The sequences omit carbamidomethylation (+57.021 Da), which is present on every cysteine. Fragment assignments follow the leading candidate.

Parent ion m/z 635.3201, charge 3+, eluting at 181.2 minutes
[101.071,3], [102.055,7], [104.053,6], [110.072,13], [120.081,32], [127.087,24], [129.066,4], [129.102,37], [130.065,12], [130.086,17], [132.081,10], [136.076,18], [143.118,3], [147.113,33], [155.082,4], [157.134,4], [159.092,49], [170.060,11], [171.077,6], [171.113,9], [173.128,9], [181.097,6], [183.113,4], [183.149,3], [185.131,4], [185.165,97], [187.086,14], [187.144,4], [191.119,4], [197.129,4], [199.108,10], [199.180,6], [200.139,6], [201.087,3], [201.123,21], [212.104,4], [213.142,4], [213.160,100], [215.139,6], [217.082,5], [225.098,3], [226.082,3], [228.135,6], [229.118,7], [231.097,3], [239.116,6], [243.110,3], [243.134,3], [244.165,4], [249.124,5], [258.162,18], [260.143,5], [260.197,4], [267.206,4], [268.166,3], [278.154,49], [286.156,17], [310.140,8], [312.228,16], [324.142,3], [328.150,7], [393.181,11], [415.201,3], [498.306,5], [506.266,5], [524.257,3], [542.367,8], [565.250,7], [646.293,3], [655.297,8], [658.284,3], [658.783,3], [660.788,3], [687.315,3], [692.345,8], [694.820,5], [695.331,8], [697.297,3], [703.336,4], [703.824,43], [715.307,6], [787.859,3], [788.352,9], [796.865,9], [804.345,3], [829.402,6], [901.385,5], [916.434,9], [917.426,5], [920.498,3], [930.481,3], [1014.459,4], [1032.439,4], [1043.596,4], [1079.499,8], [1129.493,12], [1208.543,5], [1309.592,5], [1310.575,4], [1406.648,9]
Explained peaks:
147.113,y1 +K
278.154,y2 +M
393.181,y3 +N(deam)
506.266,y4 +I
692.345,y5 +W
829.402,y6 +H
415.201,y6 2+
916.434,y7 +S
1079.499,y8 +Y
1208.543,y9 +E
1309.592,y10 +T
655.297,y10 2+
1406.648,y11 +P
703.824,y11 2+
796.865,y12 2+ +W
213.160,b2 +VL
312.228,b3 +V
498.306,b4 +W
129.102,y1-H2O
130.086,y1-NH3
260.143,y2-H2O
646.293,y10-H2O 2+
694.820,y11-H2O 2+
787.859,y12-H2O 2+
788.352,y12-NH3 2+
185.165,a2
171.113,internal PT-CO
181.097,internal PT-H2O
199.108,internal PT
201.123,internal IN(deam)-CO
225.098,internal SH
229.118,internal IN(deam)
231.097,internal TE
258.162,internal VW-CO
286.156,internal VW
310.140,internal PTE-H2O
328.150,internal PTE
715.307,internal PTEYSH
102.055,Imm-E
104.053,Imm-M
110.072,Imm-H
136.076,Imm-Y
159.092,Imm-W
Peptide: VLVWPTEYSHWIN(deam)MK (confidence 0.99)
Mods: deamidation on N13; Molecular formula: C91H130N20O23S; Monoisotopic mass: 1902.9338 Da; Matched intensity: 69%; Neutral mass: 1902.938 Da

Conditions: Material from Homo sapiens was analysed. Sample details: method: Q Exactive, LC-MS/MS. The digest was prepared with trypsin. Peptides were fragmented with HCD.